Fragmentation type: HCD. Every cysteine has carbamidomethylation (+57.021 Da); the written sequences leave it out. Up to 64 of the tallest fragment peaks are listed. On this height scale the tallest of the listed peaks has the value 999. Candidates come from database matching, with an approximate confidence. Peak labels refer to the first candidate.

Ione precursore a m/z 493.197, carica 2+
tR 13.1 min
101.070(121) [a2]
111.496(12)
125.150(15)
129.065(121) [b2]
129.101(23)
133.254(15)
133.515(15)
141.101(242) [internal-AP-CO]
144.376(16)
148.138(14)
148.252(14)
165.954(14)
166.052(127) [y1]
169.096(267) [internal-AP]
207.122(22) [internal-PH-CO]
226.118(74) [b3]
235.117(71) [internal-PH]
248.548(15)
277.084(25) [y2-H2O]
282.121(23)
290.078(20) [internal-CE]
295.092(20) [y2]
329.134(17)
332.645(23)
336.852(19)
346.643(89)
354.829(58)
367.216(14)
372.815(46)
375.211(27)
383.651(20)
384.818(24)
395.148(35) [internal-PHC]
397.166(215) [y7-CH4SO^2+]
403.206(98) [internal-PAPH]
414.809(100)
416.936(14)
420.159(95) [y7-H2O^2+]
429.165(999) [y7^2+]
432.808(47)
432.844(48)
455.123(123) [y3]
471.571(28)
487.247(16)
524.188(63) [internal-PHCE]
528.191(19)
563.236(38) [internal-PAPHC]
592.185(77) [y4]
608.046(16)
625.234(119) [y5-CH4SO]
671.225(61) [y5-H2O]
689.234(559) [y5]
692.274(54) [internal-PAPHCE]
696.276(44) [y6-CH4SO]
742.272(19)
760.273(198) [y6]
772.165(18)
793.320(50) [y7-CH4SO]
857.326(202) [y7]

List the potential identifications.
GAPAPHCEM(ox), almost certain

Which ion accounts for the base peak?
The ion y7^2+ gives the peak at m/z 429.165; it corresponds to the last 7 residues (PAPHCEM), charge 2+.

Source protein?
Tapasin (TAPBP, O15533), residues 85 to 93.

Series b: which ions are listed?
b2 and b3.